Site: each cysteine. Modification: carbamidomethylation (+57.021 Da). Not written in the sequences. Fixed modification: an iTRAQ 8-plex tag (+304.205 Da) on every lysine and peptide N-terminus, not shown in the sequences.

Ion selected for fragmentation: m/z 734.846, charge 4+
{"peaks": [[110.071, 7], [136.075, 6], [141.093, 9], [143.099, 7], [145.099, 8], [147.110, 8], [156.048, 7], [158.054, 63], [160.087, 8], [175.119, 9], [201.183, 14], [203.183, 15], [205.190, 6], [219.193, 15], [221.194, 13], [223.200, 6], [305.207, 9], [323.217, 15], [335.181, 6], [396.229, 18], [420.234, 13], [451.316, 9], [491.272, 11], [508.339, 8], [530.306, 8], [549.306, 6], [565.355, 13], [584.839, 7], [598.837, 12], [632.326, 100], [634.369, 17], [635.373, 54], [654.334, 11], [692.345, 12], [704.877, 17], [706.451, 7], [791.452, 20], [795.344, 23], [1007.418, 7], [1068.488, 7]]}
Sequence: DAYGQNDIDDSM(+15.99)ICAGVPEGGK [probable, 90%]
Modifications: oxidation on M12
Bond coverage: 8 of 21
Labelled peaks: Imm-Y at 136.075, y5++ at 396.229, b1 at 420.234, y1 at 451.316, b2 at 491.272, y2 at 508.339, y3 at 565.355, b3 at 654.334, y5 at 791.452, b7 at 1068.488

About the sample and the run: Species sampled: Penaeus vannamei. Conditions of this sample: material: hepatopancreas; treatment: white spot syndrome virus infection; time: 12 h post infection. The peptides result from digestion with trypsin. The instrument in this experiment was Q Exactive HF.